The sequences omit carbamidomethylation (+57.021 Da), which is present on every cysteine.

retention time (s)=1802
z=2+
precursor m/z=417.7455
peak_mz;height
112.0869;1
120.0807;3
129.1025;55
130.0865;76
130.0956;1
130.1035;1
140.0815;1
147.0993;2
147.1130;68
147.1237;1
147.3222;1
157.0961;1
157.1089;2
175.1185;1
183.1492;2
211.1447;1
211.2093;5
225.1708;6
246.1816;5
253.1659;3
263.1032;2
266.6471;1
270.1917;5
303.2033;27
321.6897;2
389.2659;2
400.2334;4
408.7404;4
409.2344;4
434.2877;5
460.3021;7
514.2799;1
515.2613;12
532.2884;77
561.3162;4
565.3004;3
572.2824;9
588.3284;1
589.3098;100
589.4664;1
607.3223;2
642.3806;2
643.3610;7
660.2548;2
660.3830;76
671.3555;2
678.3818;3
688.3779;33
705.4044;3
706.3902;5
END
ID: RLFDGVK
Confidence in the match: almost certain
Next best: -
Chemical formula: C38H63N11O10; Calculated monoisotopic mass: 833.4759 Da; Mass error: +0.6 ppm; Explained intensity: 91%; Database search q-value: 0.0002
Peaks accounted for:
y1: 147.11
y2: 246.18
y3: 303.20
y5: 565.30
y6: 678.38
b2: 270.19
b4: 532.29
b4(2+): 266.65
b5: 589.31
b6: 688.38
y1-H2O: 129.10
y1-NH3: 130.09
b2-NH3: 253.17
b3-NH3: 400.23
b4-H2O: 514.28
b4-NH3: 515.26
b5-NH3: 572.28
b6-NH3: 671.36
a3: 389.27
a5: 561.32
a6: 660.38
precursor-H2O(2+): 408.74
precursor-NH3(2+): 409.23
GV internal: 157.10
FD internal: 263.10
imm(R-NH3): 112.09
imm(F): 120.08

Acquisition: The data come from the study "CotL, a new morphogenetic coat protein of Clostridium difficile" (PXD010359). This sample is of Clostridioides difficile 630 origin. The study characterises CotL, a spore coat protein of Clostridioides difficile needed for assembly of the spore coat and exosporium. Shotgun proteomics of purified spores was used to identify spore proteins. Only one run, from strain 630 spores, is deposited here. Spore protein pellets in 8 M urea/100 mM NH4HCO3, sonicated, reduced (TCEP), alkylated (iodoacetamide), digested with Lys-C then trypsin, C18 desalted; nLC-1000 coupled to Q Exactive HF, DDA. The sample: strain: 630; material: spores; extract: total spore proteins, urea 8 M. Digested with trypsin. Fragmentation by HCD; spectra measured on Q Exactive HF.